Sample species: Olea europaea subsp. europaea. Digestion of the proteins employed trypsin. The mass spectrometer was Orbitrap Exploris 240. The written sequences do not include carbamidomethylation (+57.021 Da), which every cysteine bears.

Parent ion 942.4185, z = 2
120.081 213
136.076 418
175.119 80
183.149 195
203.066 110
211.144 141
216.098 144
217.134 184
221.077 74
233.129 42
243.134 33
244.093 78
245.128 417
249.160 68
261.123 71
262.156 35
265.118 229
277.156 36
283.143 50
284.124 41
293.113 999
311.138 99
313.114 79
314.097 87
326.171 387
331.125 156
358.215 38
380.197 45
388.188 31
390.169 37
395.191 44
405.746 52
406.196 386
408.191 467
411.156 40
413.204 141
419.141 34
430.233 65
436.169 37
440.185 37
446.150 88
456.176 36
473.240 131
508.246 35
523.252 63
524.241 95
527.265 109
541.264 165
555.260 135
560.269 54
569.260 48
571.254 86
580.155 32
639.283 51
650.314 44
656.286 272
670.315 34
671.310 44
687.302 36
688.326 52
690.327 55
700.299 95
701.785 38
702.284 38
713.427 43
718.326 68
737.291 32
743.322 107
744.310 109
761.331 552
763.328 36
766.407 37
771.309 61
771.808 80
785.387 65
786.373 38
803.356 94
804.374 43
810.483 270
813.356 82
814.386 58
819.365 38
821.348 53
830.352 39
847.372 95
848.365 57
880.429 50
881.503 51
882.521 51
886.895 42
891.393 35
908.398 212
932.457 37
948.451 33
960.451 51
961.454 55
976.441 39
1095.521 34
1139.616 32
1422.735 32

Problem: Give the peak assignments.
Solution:
y(2) 221.077
y(4) 436.169
y(7) 761.331
y(8) 908.398
b(2) 293.113
b(3) 406.196
b(4) 569.260
b(7) 976.441
y(2)-18 203.066
y(3)-18 331.125
y(4)-17 419.141
y(7)-18 743.322
y(7)-17 744.310
b(3)-18 388.188
a(2) 265.118
a(4) 541.264
a(7) 948.451
PLD internal 326.171
FPL internal 358.215
YPF internal 408.191
PLDS internal 413.204
DSQD internal 446.150
FPLD internal 473.240
PFYF internal 555.260
YPFY internal 571.254
PLDSQD internal 656.286
imm. F 120.081
imm. Y 136.076

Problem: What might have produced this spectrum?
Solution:
1. YELYPFYFPLDSQDS 0.99